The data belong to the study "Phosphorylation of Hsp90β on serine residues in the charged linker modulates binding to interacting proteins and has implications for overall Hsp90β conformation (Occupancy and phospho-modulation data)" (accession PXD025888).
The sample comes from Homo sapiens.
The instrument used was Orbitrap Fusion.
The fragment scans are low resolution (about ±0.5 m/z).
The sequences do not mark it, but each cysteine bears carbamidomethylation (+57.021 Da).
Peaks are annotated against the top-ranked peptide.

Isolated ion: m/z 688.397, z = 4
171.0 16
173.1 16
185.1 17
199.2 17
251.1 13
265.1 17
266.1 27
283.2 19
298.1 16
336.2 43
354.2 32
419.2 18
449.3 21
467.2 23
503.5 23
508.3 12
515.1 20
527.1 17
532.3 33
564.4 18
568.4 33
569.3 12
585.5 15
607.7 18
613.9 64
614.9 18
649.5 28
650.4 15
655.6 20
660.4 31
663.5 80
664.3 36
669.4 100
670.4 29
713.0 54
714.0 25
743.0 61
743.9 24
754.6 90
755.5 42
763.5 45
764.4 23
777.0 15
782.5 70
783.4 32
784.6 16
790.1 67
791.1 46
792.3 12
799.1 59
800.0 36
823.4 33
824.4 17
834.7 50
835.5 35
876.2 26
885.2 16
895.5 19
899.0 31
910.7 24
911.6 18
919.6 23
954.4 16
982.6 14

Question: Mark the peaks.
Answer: y2 (283.2), y3 (354.2), y4 (467.2), y5 (568.4), y6 (669.4), y7 (782.5), y8 (895.5), y9 (982.6), b2 (199.2), b3 (336.2), b4 (449.3), b10++ (585.5), b11++ (613.9), b12++ (663.5), b13++ (713.0), b15++ (799.1), b16++ (834.7), b17++ (885.2), y2-NH3 (266.1), b15-H2O++ (790.1), b17-H2O++ (876.2), a2 (171.0), b8 or b18-H2O++ (919.6), y5 13C (569.3), y6 13C (670.4), y7 13C (783.4)

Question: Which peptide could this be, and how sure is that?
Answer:
- VVHLLNDQHLGVVTAATSLITTLAQK[+8.0142] (prob. 99%)